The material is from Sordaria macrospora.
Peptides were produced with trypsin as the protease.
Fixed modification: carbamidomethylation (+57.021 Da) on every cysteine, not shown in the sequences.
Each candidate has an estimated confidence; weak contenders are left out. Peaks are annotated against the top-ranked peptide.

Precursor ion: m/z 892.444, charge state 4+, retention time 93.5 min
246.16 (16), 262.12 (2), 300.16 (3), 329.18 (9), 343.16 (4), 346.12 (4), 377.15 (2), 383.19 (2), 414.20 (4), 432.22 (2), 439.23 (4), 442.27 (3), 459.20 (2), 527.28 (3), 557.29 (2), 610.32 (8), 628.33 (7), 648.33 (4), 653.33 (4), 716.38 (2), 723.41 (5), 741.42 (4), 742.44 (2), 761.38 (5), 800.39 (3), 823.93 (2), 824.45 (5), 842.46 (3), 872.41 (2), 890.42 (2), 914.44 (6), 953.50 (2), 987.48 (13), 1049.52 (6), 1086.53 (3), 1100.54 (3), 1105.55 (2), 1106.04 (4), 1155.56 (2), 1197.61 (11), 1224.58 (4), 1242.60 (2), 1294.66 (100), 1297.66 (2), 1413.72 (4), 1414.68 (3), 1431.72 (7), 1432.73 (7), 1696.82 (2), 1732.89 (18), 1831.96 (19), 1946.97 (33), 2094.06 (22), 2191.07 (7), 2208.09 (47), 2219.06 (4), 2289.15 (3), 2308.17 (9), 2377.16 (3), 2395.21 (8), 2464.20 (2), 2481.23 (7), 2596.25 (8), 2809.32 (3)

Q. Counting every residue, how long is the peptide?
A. Residue count: 33.

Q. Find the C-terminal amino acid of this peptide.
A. Arginine [R].

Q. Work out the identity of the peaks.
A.
- 246.16: y2+ +AR
- 432.22: y4+ +AD
- 761.38: y7+ +ISE
- 890.42: y8+ +E
- 987.48: y9+ +P
- 1197.61: y11+ +PL
- 1294.66: y12+ +P
- 1431.72: y13+ +H
- 1732.89: y16+ +STL
- 1831.96: y17+ +V
- 1946.97: y18+ +D
- 2094.06: y19+ +F
- 2208.09: y20+ +N
- 2481.23: y23+ +SSV
- 2596.25: y24+ +D
- 329.18: b3+ +TIN
- 442.27: b4+ +I
- 557.29: b5+ +D
- 628.33: b6+ +A
- 741.42: b7+ +L
- 842.46: b8+ +T
- 1086.53: b10+ +ED
- 1696.82: b32++
- 872.41: y8-H2O+
- 1413.72: y13-H2O+
- 2191.07: y20-NH3+
- 2289.15: y21-H2O+
- 2377.16: y22-NH3+
- 2464.20: y23-NH3+
- 2809.32: y26-NH3+
- 610.32: b6-H2O+
- 723.41: b7-H2O+
- 824.45: b8-H2O+
- 953.50: b9-H2O+
- 1155.56: b11-H2O+
- 262.12: int(NF)
- 300.16: int(IDA)
- 343.16: int(NID)
- 346.12: int(TED)
- 377.15: int(NFD)
- 414.20: int(NIDA)
- 439.23: int(STLH)
- 1432.73: y13+ iso1

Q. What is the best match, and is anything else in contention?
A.
1. TINIDALTEDSSVNFDVSTLHPPLPEISEADAR (0.99)

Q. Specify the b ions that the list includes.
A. b3, b4, b5, b6, b7, b8, b10 and b32.

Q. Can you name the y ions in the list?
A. y2, y4, y7, y8, y9, y11, y12, y13, y16, y17, y18, y19, y20, y23 and y24.

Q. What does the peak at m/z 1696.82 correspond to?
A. The peak at m/z 1696.82 comes from b32++, that is, the first 32 residues (TINIDALTEDSSVNFDVSTLHPPLPEISEADA), charge 2+.

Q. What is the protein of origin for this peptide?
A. Actin-related protein 2/3 complex subunit 5 (SMACR_09493, A0A8S8Z9M2), residues 137 to 169.